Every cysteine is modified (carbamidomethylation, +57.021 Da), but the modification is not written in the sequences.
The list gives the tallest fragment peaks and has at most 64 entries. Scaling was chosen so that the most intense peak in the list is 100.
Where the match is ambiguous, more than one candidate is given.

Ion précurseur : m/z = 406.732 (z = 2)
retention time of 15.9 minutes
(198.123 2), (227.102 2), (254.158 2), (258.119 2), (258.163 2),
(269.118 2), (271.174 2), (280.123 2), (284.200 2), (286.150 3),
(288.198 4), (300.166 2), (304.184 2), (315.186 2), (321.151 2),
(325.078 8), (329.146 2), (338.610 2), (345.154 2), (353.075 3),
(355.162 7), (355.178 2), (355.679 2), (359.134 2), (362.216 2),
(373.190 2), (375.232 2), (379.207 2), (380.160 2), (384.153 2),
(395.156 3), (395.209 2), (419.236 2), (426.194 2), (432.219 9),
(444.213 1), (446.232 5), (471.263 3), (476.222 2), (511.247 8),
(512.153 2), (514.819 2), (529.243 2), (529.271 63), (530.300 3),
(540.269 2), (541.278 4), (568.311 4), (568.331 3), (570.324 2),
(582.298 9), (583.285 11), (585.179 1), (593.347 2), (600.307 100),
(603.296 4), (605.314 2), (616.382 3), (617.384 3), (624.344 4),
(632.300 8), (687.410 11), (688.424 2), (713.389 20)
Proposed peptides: {"VIAPEQR": "98%"}
Molecular formula: C35H61N11O11
Calculated monoisotopic mass: 811.4552 Da
Cleavages seen: 4 of 6
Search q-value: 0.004
Protein's organism: Caulobacter vibrioides
Cleavage: one end was not made by the enzyme
Residues whose order the peaks leave open: E5-R7
Marked peaks: 432.22: y3 +EQR; 529.27: y4 +P; 600.31: y5 +A; 713.39: y6 +I; 286.15: y2-NH3; 582.30: y5-H2O; 583.29: y5-NH3; 227.10: PE internal; 355.16: PEQ internal; 426.19: APEQ internal

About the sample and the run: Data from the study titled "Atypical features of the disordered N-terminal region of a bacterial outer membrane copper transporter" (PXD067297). Taxon: Caulobacter vibrioides NA1000. Experimental condition: strain: NA1000; medium: PYE. Protease used: trypsin. The experiment used timsTOF Pro as its mass spectrometer.